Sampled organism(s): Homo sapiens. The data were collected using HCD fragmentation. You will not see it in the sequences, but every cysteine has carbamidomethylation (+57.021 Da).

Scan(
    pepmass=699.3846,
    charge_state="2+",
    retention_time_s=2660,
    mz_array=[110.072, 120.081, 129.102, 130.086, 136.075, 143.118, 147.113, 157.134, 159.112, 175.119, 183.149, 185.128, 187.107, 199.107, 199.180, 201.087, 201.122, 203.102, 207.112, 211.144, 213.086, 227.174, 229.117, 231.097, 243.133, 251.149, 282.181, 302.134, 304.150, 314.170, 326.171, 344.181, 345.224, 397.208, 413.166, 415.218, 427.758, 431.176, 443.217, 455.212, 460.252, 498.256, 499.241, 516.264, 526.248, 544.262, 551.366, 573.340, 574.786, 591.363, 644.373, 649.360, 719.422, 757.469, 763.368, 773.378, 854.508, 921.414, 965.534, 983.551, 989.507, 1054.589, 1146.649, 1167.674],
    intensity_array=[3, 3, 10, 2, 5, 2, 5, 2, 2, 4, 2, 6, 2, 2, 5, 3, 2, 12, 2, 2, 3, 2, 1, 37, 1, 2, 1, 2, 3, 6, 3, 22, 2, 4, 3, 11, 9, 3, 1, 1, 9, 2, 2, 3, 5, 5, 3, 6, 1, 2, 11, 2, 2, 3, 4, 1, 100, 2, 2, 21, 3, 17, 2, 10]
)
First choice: TELAEPIAIRPTS (very strong)
Mods: none; Elemental formula: C61H104N16O21; Precursor mass error: -1.1 ppm; Explained intensity: 78%; From protein: Bifunctional glutamate/proline--tRNA ligase (EPRS1, P07814); Residues: 1110-1122; Organism: Homo sapiens; Observed mass: 1396.755 Da
Peak identities: y8 = 854.508; b2 = 231.097; b3 = 344.181; y9 = 983.551; y10 = 1054.589; a2 = 203.102; b4 = 415.218; y6 = 644.373; y11 = 1167.674; y4 = 460.252; y8^2+ = 427.758; int(LA) = 185.128; int(ELA) = 314.170; y5 = 573.340; b5 = 544.262; b5-H2O = 526.248; b4-H2O = 397.208; y3 = 304.150; int(AE) = 201.087; b3-H2O = 326.171; a5 = 516.264; b2-H2O = 213.086; int(PIAIR) = 551.366; y9-H2O = 965.534; int(PI-CO) = 183.149; int(PT) = 199.107; int(PI) = 211.144; int(LA-CO) = 157.134; int(EL) = 243.133; int(PIA) = 282.181